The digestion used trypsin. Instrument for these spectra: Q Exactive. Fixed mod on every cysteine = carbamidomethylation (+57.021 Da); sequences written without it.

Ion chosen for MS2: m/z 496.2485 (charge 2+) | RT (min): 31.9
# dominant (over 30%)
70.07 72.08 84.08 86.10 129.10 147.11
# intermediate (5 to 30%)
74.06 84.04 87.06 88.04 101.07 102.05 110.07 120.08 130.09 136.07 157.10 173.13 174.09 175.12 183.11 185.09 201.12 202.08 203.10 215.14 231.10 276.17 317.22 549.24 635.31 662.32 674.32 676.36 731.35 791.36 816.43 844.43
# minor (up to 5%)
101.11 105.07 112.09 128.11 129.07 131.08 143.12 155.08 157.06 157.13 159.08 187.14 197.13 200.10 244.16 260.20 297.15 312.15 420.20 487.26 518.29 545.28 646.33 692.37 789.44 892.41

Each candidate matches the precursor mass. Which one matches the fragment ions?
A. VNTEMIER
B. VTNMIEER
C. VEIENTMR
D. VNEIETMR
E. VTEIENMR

Candidate E.

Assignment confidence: 0.99
Identified fragments:
imm(V) 72.08
imm(T) 74.06
imm(E-18) 84.04
imm(L/I) 86.10
imm(N) 87.06
imm(E) 102.05
imm(R-17) 112.09
a2 173.13
y1 175.12
b2-18 183.11
b2 201.12
b3-18 312.15
y3 420.20
y4 549.24
y5 662.32
y6 791.36
y7 892.41